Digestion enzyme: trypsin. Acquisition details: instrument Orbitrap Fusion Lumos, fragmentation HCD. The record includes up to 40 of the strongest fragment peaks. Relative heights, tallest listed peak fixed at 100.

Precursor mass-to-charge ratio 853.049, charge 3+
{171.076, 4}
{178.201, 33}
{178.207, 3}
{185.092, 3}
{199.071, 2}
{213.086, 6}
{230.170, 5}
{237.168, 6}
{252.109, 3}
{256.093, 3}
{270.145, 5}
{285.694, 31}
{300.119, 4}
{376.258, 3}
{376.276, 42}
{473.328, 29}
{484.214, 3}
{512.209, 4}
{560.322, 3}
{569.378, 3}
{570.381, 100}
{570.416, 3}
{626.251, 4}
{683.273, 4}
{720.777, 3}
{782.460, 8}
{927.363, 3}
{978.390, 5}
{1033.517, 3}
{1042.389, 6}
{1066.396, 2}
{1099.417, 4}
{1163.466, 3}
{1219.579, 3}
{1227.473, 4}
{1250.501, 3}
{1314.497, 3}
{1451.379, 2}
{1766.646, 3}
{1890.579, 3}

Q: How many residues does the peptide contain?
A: 23 residues in total.

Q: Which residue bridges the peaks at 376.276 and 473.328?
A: A residue mass of 97.053, that of proline (P), matches the observed gap of 97.052.

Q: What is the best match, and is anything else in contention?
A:
1. TGSEHNGPM(ox)DGQSGSETSPDPPK(tmt) (0.95)

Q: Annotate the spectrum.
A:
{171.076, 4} none
{178.201, 33} none
{178.207, 3} none
{185.092, 3} SP internal
{199.071, 2} none
{213.086, 6} PD internal
{230.170, 5} cleaved tag
{237.168, 6} y2++
{252.109, 3} HN internal
{256.093, 3} none
{270.145, 5} none
{285.694, 31} y3++
{300.119, 4} SPD internal
{376.258, 3} none
{376.276, 42} y1+
{473.328, 29} y2+
{484.214, 3} a5+
{512.209, 4} b5+
{560.322, 3} none
{569.378, 3} none
{570.381, 100} y3+
{570.416, 3} none
{626.251, 4} b6+
{683.273, 4} b7+
{720.777, 3} b15-H2O++
{782.460, 8} y5+
{927.363, 3} b9+
{978.390, 5} b10-CH4SO+
{1033.517, 3} none
{1042.389, 6} b10+
{1066.396, 2} none
{1099.417, 4} b11+
{1163.466, 3} b12-CH4SO+
{1219.579, 3} none
{1227.473, 4} b12+
{1250.501, 3} b13-CH4SO+
{1314.497, 3} b13+
{1451.379, 2} none
{1766.646, 3} none
{1890.579, 3} none

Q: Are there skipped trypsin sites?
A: No missed sites.

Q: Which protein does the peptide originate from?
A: Heat shock 70 kDa protein 4L (Hspa4l, P48722), residues 802 to 824.